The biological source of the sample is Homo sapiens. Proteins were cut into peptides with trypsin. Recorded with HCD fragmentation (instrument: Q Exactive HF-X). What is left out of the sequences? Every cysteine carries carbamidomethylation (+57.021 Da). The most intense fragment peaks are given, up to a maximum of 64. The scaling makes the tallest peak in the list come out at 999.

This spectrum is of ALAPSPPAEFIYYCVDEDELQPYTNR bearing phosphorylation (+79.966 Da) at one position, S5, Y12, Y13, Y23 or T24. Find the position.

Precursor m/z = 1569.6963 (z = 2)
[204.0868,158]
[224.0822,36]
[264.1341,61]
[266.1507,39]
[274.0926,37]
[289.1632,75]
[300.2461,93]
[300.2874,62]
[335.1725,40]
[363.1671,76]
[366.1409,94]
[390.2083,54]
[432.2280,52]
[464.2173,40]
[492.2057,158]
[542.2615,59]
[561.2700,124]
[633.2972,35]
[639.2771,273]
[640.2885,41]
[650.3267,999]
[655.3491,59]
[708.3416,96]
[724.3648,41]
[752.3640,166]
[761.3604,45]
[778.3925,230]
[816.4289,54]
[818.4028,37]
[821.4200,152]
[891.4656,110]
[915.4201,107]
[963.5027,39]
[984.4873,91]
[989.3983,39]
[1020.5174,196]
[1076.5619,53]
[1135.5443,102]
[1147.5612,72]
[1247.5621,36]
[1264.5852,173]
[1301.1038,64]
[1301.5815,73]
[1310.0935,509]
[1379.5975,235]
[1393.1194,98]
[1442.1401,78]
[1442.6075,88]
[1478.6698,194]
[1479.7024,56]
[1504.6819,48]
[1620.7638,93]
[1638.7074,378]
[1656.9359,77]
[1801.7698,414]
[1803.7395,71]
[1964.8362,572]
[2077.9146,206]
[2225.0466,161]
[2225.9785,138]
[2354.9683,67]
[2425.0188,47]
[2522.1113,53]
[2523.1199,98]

Modified at S5: ALAPS[Phospho]PPAEFIYYCVDEDELQPYTNR. A modification at S5 accounts for y21++ at 1310.0935, y15+ at 1964.8362 and y16+ at 2077.9146, whereas one at Y12 does not. S5 fits y21++ at 1310.0935, y14+ at 1801.7698 and y15+ at 1964.8362; the alternative, Y13, fails to. Judged by y5+ at 650.3267, y21++ at 1310.0935 and y15+ at 1964.8362, the fit is to S5 and not to Y23.

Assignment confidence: 99%
Assignments:
internal-PPA	266.1507
y2+	289.1632
y3+	390.2083
internal-PPAEF	542.2615
y5-NH3+	633.2972
y5+	650.3267
internal-PPAEFI	655.3491
y6-NH3+	761.3604
y6+	778.3925
b9-H3PO4+	816.4289
y7+	891.4656
b10-H3PO4+	963.5027
y8+	1020.5174
b11-H3PO4+	1076.5619
y9+	1135.5443
y10-NH3+	1247.5621
y10+	1264.5852
y21-H2O++	1301.1038
y21-NH3++	1301.5815
y21++	1310.0935
y11+	1379.5975
y23-H3PO4++	1393.1194
y23++	1442.1401
y12+	1478.6698
y13+	1638.7074
y14+	1801.7698
y15+	1964.8362
y16+	2077.9146
y19+	2425.0188
y20+	2522.1113
y20+ isotope	2523.1199